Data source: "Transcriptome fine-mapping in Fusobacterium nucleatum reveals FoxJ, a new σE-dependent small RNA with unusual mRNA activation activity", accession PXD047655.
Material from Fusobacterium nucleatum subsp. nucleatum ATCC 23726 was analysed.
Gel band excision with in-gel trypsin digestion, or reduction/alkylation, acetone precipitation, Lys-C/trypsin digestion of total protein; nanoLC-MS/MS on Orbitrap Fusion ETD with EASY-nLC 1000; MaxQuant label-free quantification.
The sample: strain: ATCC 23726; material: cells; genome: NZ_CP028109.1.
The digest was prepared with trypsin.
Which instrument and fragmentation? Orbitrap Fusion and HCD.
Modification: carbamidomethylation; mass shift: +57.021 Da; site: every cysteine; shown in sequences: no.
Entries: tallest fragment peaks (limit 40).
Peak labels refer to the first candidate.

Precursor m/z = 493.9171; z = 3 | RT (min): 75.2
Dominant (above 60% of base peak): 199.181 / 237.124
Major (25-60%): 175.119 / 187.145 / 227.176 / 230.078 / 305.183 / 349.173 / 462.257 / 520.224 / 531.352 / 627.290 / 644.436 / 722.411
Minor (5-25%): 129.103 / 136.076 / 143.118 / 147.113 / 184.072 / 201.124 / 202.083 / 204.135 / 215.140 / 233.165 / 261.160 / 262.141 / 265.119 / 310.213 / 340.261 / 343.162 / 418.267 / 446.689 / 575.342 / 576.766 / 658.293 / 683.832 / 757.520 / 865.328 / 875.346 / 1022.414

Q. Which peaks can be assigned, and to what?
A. 175.119 -> y1 | 446.689 -> y8^2 | 520.224 -> y9^2 | 576.766 -> y10^2 | 627.290 -> y11^2 | 683.832 -> y12^2 | 227.176 -> b2 | 658.293 -> y6-NH3 | 875.346 -> y8-NH3 | 1022.414 -> y9-NH3 | 310.213 -> b3-H2O | 199.181 -> a2

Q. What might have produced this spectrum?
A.
* IITIFGCGGDRDR | 99%
Likely co-fragmented peptide: NDIILITGK (2+), giving 147.113 -> y1 | 204.135 -> y2 | 230.078 -> b2 | 305.183 -> y3 | 343.162 -> b3 | 418.267 -> y4 | 531.352 -> y5 | 644.436 -> y6 | 757.520 -> y7